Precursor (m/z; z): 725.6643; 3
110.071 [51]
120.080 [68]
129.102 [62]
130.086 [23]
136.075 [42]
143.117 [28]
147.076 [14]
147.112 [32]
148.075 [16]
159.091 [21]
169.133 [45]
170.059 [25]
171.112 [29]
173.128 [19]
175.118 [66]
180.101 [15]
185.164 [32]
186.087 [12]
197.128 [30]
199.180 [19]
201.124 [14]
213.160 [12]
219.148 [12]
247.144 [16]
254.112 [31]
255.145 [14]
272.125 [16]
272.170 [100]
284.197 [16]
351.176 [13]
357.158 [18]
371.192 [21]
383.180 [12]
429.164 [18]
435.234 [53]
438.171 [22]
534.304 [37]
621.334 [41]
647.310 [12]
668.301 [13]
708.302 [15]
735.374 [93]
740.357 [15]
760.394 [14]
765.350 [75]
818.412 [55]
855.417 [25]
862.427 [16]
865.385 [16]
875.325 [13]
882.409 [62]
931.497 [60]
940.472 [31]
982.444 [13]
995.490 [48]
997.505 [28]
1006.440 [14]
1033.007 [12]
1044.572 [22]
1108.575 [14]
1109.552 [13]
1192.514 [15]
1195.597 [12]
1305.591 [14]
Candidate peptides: {"SSPVC[Carbamidomethyl]GSGM[Oxidation]TSLLM[Oxidation]NSVYPR": 0.99}
Chemical formula: C89H147N25O32S3; Monoisotopic mass: 2173.9806 Da; Precursor mass error: -4.4 ppm; Share of listed intensity explained: 45%; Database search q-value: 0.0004; Source protein: Peroxidasin homolog (PXDN, Q92626); Species: Homo sapiens; Order not fixed by the main ion series: S1-P3, C5-T10
Peak labels: 175.118 [y1] | 272.170 [y2] | 435.234 [y3] | 534.304 [y4] | 621.334 [y5] | 735.374 [y6] | 882.409 [y7] | 995.490 [y8] | 1108.575 [y9] | 1195.597 [y10] | 272.125 [b3] | 371.192 [b4] | 255.145 [y2-NH3] | 818.412 [y7-CH4SO] | 865.385 [y7-NH3] | 931.497 [y8-CH4SO] | 1044.572 [y9-CH4SO] | 254.112 [b3-H2O] | 147.076 [a2] | 357.158 [internal-PVC[Carbamidomethyl]] | 136.075 [imm. Y]

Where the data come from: Sample source (organism): Homo sapiens. The sample: material: integrin adhesion complexes from keratinocytes; time: 72 h culture; extract: DTBP-crosslinked integrin adhesion complex isolation, in-gel trypsin digestion. Digested with trypsin. Data acquired on Q Exactive HF.